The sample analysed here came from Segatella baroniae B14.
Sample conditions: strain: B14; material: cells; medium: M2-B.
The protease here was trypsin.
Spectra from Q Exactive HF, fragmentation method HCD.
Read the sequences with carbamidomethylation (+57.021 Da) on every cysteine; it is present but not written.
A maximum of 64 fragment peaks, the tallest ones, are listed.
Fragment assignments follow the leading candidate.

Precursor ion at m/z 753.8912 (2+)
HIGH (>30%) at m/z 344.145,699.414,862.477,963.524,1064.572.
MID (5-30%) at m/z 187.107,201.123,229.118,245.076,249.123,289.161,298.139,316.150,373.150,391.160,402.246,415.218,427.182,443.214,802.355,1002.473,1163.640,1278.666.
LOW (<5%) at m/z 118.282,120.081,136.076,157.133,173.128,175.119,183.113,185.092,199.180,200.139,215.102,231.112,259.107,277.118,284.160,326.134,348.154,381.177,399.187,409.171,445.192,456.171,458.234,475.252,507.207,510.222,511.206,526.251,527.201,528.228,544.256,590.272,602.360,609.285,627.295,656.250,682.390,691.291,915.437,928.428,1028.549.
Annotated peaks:
imm. Y: 136.076
y1: 175.119
int(PS): 185.092
int(DV-28): 187.107
a2: 201.123
int(DV): 215.102
b2: 229.118
int(ED): 245.076
y3: 289.161
a3: 316.150
b3-18: 326.134
b3: 344.145
int(YPS): 348.154
y4: 402.246
a4: 415.218
b4: 443.214
int(EDVT): 445.192
b5-18: 526.251
b5: 544.256
y6: 602.360
b6-18: 627.295
y7-17: 682.390
y7: 699.414
y8: 862.477
y9: 963.524
y10: 1064.572
y11: 1163.640
y12: 1278.666
Proposed peptide: VEDVTTYPSILGGR, almost certain, 99%
Modifications: none
Formula: C66H107N17O23
Monoisotopic mass: 1505.7726 Da
Precursor error: -3.1 ppm
Explained intensity: 74%
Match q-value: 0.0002
Measured neutral mass: 1505.768 Da
Residues whose order the peaks leave open: V1-E2, S9-I10
Likely co-fragmented peptide: EFNISIPDDQAEK, 2+, precursor 753.36. Ions: b2 277.118, b3 391.160, y4 475.252, y7 802.355, y8 915.437, y9 1002.473